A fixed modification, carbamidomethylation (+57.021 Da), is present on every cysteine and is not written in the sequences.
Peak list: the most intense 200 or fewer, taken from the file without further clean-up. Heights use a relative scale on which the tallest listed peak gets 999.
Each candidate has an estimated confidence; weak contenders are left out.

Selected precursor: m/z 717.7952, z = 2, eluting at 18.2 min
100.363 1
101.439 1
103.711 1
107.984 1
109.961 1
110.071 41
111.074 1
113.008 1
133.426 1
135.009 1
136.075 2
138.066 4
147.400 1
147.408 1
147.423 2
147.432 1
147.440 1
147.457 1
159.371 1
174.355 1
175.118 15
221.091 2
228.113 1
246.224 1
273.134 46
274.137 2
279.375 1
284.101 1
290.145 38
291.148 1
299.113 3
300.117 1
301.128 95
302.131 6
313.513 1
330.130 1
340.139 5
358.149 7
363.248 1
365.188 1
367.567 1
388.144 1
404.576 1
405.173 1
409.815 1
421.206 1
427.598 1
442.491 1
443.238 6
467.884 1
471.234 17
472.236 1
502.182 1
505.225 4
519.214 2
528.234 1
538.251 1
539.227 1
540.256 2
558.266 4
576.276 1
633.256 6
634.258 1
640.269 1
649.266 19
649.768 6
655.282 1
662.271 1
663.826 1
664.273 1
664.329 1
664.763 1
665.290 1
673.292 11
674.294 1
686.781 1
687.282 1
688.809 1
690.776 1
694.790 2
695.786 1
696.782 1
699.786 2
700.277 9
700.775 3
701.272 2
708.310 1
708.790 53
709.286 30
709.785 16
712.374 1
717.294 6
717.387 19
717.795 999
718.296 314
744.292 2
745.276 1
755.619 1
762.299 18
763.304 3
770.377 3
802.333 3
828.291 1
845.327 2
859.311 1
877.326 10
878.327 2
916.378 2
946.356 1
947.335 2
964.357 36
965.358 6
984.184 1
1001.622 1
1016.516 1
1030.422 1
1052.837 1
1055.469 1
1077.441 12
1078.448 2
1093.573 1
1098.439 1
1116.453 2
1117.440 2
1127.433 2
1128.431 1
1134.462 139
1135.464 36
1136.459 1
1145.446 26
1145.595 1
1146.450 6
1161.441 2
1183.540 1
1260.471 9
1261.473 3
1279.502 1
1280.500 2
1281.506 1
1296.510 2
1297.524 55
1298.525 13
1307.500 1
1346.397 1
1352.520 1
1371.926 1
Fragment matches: y1 at 175.118 | y2 at 290.145 | y3 at 405.173 | y4 at 519.214 | y5 at 633.256 | y6 at 762.299 | y7 at 877.326 | y8 at 964.357 | y9 at 1077.441 | y9++ at 539.227 | y10 at 1134.462 | y11 at 1297.524 | y11++ at 649.266 | b2 at 301.128 | b3 at 358.149 | b4 at 471.234 | b5 at 558.266 | b6 at 673.292 | b7 at 802.333 | b8 at 916.378 | b9 at 1030.422 | b10 at 1145.446 | b11 at 1260.471 | y3-NH3 at 388.144 | y6-H2O at 744.292 | y6-NH3 at 745.276 | y7-H2O at 859.311 | y8-NH3 at 947.335 | y10-H2O at 1116.453 | y10-NH3 at 1117.440 | y11-NH3 at 1280.500 | b3-H2O at 340.139 | b5-H2O at 540.256 | b6-H2O at 655.282 | b10-H2O at 1127.433 | a2 at 273.134 | a4 at 443.238 | parent-H2O++ at 708.790 | parent++ at 717.795 | int. YG at 221.091 | int. YGLS at 421.206 | H immonium at 110.071 | Y immonium at 136.075 | H immonium isotope at 111.074 | a2 isotope at 274.137 | y2 isotope at 291.148 | b2 isotope at 302.131 | b4 isotope at 472.236 | y5 isotope at 634.258 | y11++ isotope at 649.768 | b6 isotope at 674.294 | parent-H2O++ isotope at 709.286 | parent-H2O++ 2nd isotope at 709.785 | parent++ isotope at 718.296 | y6 isotope at 763.304 | y7 isotope at 878.327 | y8 isotope at 965.358 | y9 isotope at 1078.448 | b10-H2O isotope at 1128.431 | y10 isotope at 1135.464 | y10 2nd isotope at 1136.459 | b10 isotope at 1146.450 | b11 isotope at 1261.473 | y11-NH3 isotope at 1281.506 | y11 isotope at 1298.525
Match: HYGLSDENNDDR [99%]
Mass error: -3.4 ppm
Matched intensity: 95%
Stretches of unproven order: none

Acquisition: Sample details: run type: standard. The spectra were recorded with HCD fragmentation. The sample consists of synthetic peptides.